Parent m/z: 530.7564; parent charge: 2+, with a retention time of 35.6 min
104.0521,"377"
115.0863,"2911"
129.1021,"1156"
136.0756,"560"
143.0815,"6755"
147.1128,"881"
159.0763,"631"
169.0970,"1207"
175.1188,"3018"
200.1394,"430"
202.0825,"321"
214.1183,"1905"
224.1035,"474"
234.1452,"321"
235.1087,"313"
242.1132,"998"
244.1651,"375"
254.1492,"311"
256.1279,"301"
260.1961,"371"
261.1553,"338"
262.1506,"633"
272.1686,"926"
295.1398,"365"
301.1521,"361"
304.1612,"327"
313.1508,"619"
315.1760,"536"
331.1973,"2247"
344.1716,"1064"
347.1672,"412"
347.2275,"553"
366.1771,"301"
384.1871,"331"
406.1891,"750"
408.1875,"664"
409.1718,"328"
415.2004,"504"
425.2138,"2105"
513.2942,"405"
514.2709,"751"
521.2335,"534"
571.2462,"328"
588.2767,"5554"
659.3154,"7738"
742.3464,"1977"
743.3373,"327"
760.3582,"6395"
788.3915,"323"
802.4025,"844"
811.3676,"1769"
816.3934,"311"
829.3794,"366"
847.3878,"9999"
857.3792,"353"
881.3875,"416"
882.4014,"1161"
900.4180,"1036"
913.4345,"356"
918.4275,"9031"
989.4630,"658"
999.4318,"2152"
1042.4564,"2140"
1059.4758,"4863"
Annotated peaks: 175.1188 y1 +R, 262.1506 y2 +S, 425.2138 y3 +Y, 588.2767 y4 +Y, 659.3154 y5 +A, 760.3582 y6 +T, 847.3878 y7 +S, 918.4275 y8 +A, 989.4630 y9 +A, 143.0815 b2 +AA, 214.1183 b3 +A, 301.1521 b4 +S, 408.1875 y3-17, 571.2462 y4-17, 742.3464 y6-18, 743.3373 y6-17, 829.3794 y7-18, 415.2004 y7-18^2+, 900.4180 y8-18, 384.1871 b5-18, 115.0863 a2, 159.0763 internal AS, 235.1087 internal AY, 136.0756 imm. Y
Proposed peptide: AAASTAYYSR (confidence 99%)
Modified residues: none
Elemental formula: C46H69N13O16
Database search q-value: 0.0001
Neutral mass: 1059.498 Da
Order not shown by the fragments: none

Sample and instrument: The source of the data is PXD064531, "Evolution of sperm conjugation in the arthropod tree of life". Sample details: organism: Cuerna striata; material: spermatostyles (pooled from several males); extract: SDS-PAGE gel slice, in-gel tryptic digest; fraction: gel slice 3. The digesting enzyme was trypsin. The mass spectrometer was Orbitrap Fusion Lumos.